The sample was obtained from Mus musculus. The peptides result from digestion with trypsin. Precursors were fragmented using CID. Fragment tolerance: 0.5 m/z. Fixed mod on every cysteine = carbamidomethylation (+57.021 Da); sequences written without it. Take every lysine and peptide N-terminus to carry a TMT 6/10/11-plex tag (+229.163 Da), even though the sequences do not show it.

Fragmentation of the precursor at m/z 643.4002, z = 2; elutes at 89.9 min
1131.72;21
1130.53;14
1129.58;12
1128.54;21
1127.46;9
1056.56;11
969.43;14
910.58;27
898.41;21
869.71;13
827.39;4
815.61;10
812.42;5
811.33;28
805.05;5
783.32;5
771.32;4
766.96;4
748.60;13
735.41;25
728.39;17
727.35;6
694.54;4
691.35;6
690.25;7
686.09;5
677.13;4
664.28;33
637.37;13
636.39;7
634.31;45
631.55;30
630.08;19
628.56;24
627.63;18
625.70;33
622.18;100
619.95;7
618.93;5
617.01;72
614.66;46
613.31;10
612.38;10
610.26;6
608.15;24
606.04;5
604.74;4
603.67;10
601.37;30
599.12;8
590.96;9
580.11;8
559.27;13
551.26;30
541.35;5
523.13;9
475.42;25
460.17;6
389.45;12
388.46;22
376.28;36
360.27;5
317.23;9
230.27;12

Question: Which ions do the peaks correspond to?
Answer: {"y3": 622.18, "precursor-H2O^2": 634.31, "y1": 376.28, "b4": 664.28, "b3": 551.26, "b5": 811.33, "b6": 910.58, "y4": 735.41, "y2": 475.42, "y5": 898.41, "y6": 969.43, "a3": 523.13, "b1": 317.23, "a4": 636.39, "b5+i": 812.42, "a5": 783.32, "a2": 360.27}

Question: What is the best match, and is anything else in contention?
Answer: SAYLFVK
Confidence: 99%